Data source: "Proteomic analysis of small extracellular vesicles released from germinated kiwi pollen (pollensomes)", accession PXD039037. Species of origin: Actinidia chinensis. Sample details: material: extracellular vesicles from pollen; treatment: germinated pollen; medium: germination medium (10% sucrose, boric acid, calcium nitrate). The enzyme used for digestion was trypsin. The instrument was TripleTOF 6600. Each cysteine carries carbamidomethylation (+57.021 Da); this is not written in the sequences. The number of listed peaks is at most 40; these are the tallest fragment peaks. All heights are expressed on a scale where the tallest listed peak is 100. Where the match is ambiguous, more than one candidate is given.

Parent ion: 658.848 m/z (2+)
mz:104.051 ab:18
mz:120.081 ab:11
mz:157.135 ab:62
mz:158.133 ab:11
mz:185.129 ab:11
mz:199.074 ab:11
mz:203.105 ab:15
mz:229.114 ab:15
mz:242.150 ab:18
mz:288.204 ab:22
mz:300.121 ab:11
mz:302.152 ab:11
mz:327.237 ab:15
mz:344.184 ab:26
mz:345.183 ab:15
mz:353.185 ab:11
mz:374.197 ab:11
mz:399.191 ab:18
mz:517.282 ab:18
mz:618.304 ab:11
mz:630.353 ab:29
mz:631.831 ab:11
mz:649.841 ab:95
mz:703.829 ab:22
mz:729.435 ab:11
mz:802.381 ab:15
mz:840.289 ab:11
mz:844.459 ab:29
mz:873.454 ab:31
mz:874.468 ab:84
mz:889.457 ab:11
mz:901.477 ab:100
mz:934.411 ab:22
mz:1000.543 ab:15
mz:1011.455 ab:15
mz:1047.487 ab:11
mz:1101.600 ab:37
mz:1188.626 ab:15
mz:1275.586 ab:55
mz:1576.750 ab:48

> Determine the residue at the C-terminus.
Arginine (R)

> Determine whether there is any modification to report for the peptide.
No, there is none to report.

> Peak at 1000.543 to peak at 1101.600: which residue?
Gap 101.057: threonine (T), residue mass 101.048.

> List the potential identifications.
QSTVGDVINDLR - highly likely, 90%

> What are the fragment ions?
y8+ = 901.477, parent-H2O++ = 649.841, y10+ = 1101.600, y5+ = 630.353, y7+ = 844.459, y2+ = 288.204, b4-NH3+ = 399.191, y4+ = 517.282, y9+ = 1000.543, b10-H2O+ = 1011.455, y11+ = 1188.626, b2-NH3+ = 199.074, b3-NH3+ = 300.121, y6+ = 729.435

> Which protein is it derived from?
ubiquitinyl hydrolase 1 (CEY00_Acc27549, A0A2R6PKT4), residues 924 to 935.

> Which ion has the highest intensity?
The annotation at m/z 901.477 is y8+, which stands for the last 8 residues (GDVINDLR), charge 1+.

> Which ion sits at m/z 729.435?
The peak at m/z 729.435 is assigned to y6+, which represents the last 6 residues (VINDLR), charge 1+.